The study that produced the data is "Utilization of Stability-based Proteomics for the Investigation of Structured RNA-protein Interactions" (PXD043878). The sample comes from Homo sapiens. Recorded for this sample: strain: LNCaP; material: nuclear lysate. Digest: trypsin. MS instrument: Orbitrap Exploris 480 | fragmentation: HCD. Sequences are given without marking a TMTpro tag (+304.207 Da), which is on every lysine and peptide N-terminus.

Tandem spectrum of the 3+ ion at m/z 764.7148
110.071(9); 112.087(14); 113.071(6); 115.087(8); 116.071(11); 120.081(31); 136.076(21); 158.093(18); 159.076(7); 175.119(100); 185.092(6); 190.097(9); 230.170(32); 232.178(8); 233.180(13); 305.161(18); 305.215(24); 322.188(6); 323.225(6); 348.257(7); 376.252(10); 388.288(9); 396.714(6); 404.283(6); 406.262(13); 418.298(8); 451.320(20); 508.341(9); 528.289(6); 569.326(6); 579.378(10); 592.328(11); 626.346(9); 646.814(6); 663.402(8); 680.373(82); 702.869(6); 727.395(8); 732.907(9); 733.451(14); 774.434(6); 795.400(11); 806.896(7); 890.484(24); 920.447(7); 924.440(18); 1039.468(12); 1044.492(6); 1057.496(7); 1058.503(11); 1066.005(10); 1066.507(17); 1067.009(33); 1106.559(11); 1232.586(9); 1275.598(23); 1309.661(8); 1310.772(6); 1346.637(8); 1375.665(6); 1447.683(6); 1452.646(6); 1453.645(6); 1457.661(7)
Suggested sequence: TYGTTTAPRDEDGSTLFR
Est. probability: 0.99
Monoisotopic mass: 2291.1354 Da
Error: -5.6 ppm
Explained intensity: 52%
Bonds covered: 11 of 17
Protein: 182 kDa tankyrase-1-binding protein (TNKS1BP1, Q9C0C2)
Location: 201-218
Neutral mass: 2291.123 Da
Order not shown by the fragments: T5-A7, P8-R9, G13-L16
Interpreted peaks:
110.071(9) none; 112.087(14) R-NH3 immonium; 113.071(6) none; 115.087(8) none; 116.071(11) none; 120.081(31) F immonium; 136.076(21) Y immonium; 158.093(18) y1-NH3; 159.076(7) internal GT; 175.119(100) y1; 185.092(6) none; 190.097(9) none; 230.170(32) none; 232.178(8) none; 233.180(13) none; 305.161(18) y2-NH3; 305.215(24) whole tag; 322.188(6) y2; 323.225(6) none; 348.257(7) none; 376.252(10) none; 388.288(9) none; 396.714(6) none; 404.283(6) none; 406.262(13) b1; 418.298(8) none; 451.320(20) none; 508.341(9) none; 528.289(6) none; 569.326(6) b2; 579.378(10) none; 592.328(11) none; 626.346(9) b3; 646.814(6) y11++; 663.402(8) none; 680.373(82) y6; 702.869(6) none; 727.395(8) b4; 732.907(9) none; 733.451(14) none; 774.434(6) none; 795.400(11) y7; 806.896(7) b12++; 890.484(24) none; 920.447(7) b15-H2O++; 924.440(18) y8; 1039.468(12) y9; 1044.492(6) none; 1057.496(7) none; 1058.503(11) none; 1066.005(10) none; 1066.507(17) none; 1067.009(33) none; 1106.559(11) none; 1232.586(9) none; 1275.598(23) y11-NH3; 1309.661(8) none; 1310.772(6) none; 1346.637(8) y12-NH3; 1375.665(6) none; 1447.683(6) y13-NH3; 1452.646(6) none; 1453.645(6) none; 1457.661(7) none